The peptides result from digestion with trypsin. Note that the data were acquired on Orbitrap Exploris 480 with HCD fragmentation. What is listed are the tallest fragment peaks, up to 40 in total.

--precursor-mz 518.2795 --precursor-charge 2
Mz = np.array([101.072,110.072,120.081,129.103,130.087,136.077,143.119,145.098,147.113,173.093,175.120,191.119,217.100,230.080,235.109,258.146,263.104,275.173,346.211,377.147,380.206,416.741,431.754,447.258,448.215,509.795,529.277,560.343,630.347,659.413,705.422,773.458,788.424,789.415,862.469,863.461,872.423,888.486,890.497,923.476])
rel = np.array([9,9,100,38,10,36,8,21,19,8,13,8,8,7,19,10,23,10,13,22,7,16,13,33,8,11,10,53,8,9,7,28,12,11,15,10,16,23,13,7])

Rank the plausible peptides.
FDNVITAQK
Reliability: 0.99

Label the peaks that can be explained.
m/z 147.113: y1+
m/z 275.173: y2+
m/z 346.211: y3+
m/z 447.258: y4+
m/z 560.343: y5+
m/z 659.413: y6+
m/z 773.458: y7+
m/z 888.486: y8+
m/z 263.104: b2+
m/z 377.147: b3+
m/z 129.103: y1-H2O+
m/z 130.087: y1-NH3+
m/z 258.146: y2-NH3+
m/z 872.423: b8-NH3+
m/z 235.109: a2+
m/z 145.098: TA-CO internal
m/z 173.093: TA internal
m/z 230.080: DN internal
m/z 101.072: imm Q
m/z 120.081: imm F

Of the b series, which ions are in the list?
b2 and b3.

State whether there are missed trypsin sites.
No, none.

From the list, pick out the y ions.
y1, y2, y3, y4, y5, y6, y7 and y8.

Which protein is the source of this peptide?
CoB--CoM heterodisulfide reductase 1 iron-sulfur subunit A (DEACI_0457, A0A8S0W1S7), residues 267 to 275.